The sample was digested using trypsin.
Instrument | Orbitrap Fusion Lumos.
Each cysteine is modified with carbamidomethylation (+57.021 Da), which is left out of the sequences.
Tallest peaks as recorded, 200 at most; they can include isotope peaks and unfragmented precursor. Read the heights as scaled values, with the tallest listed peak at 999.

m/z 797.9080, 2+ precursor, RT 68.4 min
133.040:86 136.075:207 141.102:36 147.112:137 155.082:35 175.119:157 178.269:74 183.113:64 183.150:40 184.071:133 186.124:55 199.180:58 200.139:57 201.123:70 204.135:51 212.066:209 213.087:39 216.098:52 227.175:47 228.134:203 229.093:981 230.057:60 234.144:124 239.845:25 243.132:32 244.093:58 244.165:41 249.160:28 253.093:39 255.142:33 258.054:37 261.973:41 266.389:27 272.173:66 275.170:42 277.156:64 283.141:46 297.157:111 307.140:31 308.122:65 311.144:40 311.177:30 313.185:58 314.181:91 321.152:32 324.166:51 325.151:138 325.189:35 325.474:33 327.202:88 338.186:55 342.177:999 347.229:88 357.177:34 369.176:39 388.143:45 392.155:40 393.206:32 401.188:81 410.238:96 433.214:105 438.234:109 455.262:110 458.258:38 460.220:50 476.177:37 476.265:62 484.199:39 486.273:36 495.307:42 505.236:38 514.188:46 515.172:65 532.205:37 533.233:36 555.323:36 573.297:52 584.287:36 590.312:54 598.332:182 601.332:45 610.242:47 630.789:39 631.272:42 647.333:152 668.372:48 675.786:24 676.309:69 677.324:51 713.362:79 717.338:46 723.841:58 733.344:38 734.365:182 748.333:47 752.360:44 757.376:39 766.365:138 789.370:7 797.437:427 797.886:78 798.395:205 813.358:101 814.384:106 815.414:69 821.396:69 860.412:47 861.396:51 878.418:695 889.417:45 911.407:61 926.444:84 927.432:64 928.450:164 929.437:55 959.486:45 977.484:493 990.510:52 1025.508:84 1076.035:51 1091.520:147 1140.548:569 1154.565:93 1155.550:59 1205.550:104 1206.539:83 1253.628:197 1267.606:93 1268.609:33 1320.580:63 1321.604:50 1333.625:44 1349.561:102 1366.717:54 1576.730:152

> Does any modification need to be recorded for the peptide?
Negative.

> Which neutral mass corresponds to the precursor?
Take the m/z, subtract 1.00728, multiply what remains by 2, and you get 1593.801 Da.

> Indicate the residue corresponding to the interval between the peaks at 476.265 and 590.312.
Measured gap 114.047 versus residue mass 114.043: a match to asparagine (N).

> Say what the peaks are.
136.075 (imm(Y)); 147.112 (y1); 183.113 (int(LS-H2O)); 199.180 (int(LL-CO)); 200.139 (int(NL-CO)); 201.123 (int(LS)); 212.066 (b2-NH3); 216.098 (int(NE-CO)); 227.175 (int(LL)); 228.134 (int(NL)); 229.093 (b2); 234.144 (y2); 243.132 (int(EL)); 244.093 (int(NE)); 249.160 (int(LY-CO)); 277.156 (int(LY)); 314.181 (a3); 324.166 (b3-H2O); 325.151 (b3-NH3); 342.177 (b3); 347.229 (y3); 357.177 (int(NEL)); 388.143 (int(SGNE)); 438.234 (b4-NH3); 455.262 (b4); 458.258 (y4-H2O); 476.265 (y4); 590.312 (y5); 647.333 (y6); 717.338 (y7-NH3); 734.365 (y7); 757.376 (b7-NH3); 821.396 (y8); 860.412 (y9-H2O); 861.396 (y9-NH3); 878.418 (y9); 977.484 (y10); 1140.548 (y11); 1253.628 (y12); 1366.717 (y13)

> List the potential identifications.
- NNLLYVGSSGNELSK | almost certain
Probable co-eluting peptide: CNDNYNTDFIYR (2+), giving 175.119 (y1); 598.332 (y4); 713.362 (y5); 928.450 (y7); 1205.550 (y9); 1320.580 (y10)